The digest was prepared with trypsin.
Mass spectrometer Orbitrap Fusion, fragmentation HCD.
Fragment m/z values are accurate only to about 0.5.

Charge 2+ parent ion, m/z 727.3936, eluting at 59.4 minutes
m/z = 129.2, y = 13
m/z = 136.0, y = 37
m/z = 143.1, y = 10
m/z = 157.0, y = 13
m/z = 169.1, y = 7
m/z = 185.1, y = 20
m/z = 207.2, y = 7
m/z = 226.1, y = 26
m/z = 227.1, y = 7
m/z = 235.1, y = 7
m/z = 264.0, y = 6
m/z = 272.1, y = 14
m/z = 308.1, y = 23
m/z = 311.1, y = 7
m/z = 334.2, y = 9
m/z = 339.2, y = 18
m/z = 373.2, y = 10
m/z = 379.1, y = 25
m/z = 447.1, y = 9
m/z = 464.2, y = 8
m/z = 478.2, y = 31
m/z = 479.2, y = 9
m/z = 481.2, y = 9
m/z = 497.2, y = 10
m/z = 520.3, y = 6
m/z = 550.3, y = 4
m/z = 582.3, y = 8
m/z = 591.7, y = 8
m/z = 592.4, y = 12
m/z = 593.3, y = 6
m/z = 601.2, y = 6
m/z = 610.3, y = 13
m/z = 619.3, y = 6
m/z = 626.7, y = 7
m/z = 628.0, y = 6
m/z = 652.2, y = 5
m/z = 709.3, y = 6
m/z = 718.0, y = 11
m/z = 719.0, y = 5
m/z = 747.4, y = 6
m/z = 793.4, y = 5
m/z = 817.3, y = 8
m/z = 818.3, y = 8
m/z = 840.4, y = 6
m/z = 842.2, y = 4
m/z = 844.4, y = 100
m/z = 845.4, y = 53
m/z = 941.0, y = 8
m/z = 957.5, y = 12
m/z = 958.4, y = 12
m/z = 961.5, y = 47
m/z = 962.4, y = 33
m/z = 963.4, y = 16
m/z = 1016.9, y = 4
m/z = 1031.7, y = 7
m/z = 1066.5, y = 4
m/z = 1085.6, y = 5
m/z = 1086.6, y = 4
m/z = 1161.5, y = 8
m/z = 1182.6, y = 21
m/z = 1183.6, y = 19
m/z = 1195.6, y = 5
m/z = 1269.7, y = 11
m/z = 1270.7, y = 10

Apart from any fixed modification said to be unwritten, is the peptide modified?
No reportable modification.

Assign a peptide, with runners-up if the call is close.
SPSPQIPQVFPTR
Confidence in the match: 99%

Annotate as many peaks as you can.
157.0 is a2 or y1-H2O; 185.1 is b2; 272.1 is b3; 373.2 is y3; 497.2 is b5; 520.3 is y4; 582.3 is a6; 601.2 is y5-H2O; 610.3 is b6; 619.3 is y5; 747.4 is y6; 817.3 is b8-H2O; 844.4 is y7; 845.4 is y7 iso1; 957.5 is y8; 1085.6 is y9; 1086.6 is y9 iso1; 1161.5 is b11-NH3; 1182.6 is y10; 1183.6 is y10 iso1; 1269.7 is y11; 1270.7 is y11 iso1

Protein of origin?
Eukaryotic translation initiation factor 4E nuclear import factor 1 S homeolog isoform X1 (eif4enif1.S, A0A8J1LRY4), residues 582 to 594.

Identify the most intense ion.
That's y7 at m/z 844.4, in other words the last 7 residues (PQVFPTR), charge 1+.

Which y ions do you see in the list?
y3, y4, y5, y6, y7, y8, y9, y10 and y11.